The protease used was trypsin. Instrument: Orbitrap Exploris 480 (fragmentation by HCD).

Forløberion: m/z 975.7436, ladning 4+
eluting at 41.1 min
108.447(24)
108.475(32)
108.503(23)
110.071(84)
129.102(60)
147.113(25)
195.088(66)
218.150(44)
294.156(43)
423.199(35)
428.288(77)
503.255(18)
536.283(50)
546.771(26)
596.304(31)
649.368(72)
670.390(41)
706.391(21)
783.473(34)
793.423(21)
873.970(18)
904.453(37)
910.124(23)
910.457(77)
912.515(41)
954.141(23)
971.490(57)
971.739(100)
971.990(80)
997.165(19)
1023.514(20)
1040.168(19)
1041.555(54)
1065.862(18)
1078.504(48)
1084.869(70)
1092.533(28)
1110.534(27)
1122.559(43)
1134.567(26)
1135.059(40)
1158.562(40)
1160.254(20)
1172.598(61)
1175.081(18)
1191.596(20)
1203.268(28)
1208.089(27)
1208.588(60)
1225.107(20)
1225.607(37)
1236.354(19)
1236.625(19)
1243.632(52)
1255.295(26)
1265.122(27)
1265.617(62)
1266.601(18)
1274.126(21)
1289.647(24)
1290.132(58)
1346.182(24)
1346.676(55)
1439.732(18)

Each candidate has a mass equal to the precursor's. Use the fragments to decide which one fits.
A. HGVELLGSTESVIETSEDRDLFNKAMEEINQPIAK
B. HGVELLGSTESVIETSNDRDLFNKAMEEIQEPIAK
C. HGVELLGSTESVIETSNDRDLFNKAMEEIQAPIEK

A, peptide HGVELLGSTESVIETSEDRDLFNKAMEEINQPIAK. Counting the matched b and y ions gives 24 for A, 15 for B and 13 for C.

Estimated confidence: very strong, 99%
Marked peaks:
147.11: y1 +K
218.15: y2 +A
428.29: y4 +PI
670.39: y6 +NQ
783.47: y7 +I
912.52: y8 +E
1041.56: y9 +E
1172.60: y10 +M
1243.63: y11 +A
1225.11: y21^2
1346.18: y23^2 +IE
195.09: b2 +HG
294.16: b3 +V
423.20: b4 +E
536.28: b5 +L
649.37: b6 +L
706.39: b7 +G
793.42: b8 +S
1023.51: b10 +TE
1110.53: b11 +S
1134.57: b21^2
1208.09: b22^2 +F
1265.12: b23^2 +N
910.12: b25^3 +KA
129.10: y1-H2O
1122.56: y19-NH3^2
503.26: b10-H2O^2
1092.53: b11-H2O
546.77: b11-H2O^2
1191.60: b12-H2O
596.30: b12-H2O^2
971.49: prec-NH3^4
110.07: imm. H
971.74: prec-NH3^4 isotope
971.99: prec-NH3^4 2nd isotope
1135.06: b21^2 isotope
1208.59: b22^2 isotope
1225.61: y21^2 isotope
1265.62: b23^2 isotope
1346.68: y23^2 isotope